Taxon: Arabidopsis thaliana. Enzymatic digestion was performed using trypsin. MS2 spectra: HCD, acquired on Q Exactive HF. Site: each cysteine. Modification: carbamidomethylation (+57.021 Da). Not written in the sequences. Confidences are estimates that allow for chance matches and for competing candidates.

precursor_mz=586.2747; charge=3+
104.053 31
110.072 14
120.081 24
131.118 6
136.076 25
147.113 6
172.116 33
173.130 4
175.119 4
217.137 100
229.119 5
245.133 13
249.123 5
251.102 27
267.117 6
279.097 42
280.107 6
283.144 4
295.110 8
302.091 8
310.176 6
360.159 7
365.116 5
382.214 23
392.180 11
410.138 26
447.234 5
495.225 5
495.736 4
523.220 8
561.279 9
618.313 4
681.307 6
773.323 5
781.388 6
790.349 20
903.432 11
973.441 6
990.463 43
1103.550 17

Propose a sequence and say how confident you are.
MIDYMISINDNHYK
Estimated probability: 0.99

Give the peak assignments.
104.053 immonium M, 110.072 immonium H, 136.076 immonium Y, 147.113 y1, 217.137 a2, 229.119 internal ID, 245.133 b2, 251.102 internal DY-CO, 267.117 internal YM-CO, 279.097 internal DY, 295.110 internal YM, 310.176 y2, 360.159 b3, 392.180 internal IDY, 410.138 internal DYM, 447.234 y3, 495.225 a4, 495.736 y8++, 523.220 b4, 561.279 y4, 773.323 y6-NH3, 790.349 y6, 903.432 y7, 973.441 y8-NH3, 990.463 y8, 1103.550 y9

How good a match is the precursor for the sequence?
The m/z calculates to 586.2726, so the error is +3.5 ppm.

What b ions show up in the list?
b2, b3 and b4.

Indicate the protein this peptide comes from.
AP-4 complex subunit epsilon (At1g31730, Q8L7A9), residues 402 to 415; the same sequence is also encoded elsewhere (other genes: 2).